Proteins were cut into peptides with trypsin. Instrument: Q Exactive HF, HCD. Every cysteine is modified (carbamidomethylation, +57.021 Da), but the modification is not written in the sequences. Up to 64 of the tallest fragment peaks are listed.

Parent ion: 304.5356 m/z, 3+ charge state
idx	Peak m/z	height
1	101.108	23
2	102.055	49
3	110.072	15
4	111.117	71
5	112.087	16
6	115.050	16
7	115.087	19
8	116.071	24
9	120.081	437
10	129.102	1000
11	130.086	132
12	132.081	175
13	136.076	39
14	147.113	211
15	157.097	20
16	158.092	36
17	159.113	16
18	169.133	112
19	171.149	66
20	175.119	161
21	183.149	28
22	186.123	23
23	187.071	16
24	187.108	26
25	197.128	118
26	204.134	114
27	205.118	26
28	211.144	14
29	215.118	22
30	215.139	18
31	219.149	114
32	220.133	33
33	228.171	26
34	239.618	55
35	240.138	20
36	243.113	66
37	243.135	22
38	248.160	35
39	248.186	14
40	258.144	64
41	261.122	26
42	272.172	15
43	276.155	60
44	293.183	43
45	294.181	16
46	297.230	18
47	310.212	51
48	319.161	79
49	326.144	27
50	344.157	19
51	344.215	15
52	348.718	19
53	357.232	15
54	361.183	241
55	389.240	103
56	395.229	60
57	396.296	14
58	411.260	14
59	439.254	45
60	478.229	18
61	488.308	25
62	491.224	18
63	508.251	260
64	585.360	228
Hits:
- VVKPVLEK (very high)
Mods: none
Matched intensity: 46%
Backbone bonds with an ion: 6 of 7
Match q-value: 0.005
Neutral mass: 910.585 Da
Stretches of unproven order: none
Peak annotations: 147.113 is y1 | 276.155 is y2 | 389.240 is y3 | 488.308 is y4 | 585.360 is y5 | 293.183 is y5++ | 357.232 is y6++ | 129.102 is y1-H2O | 130.086 is y1-NH3 | 258.144 is y2-H2O | 348.718 is y6-NH3++ | 310.212 is b3-NH3 | 204.134 is b4-NH3++ | 171.149 is a2 | 439.254 is internal PVLE | 101.108 is Imm-K | 102.055 is Imm-E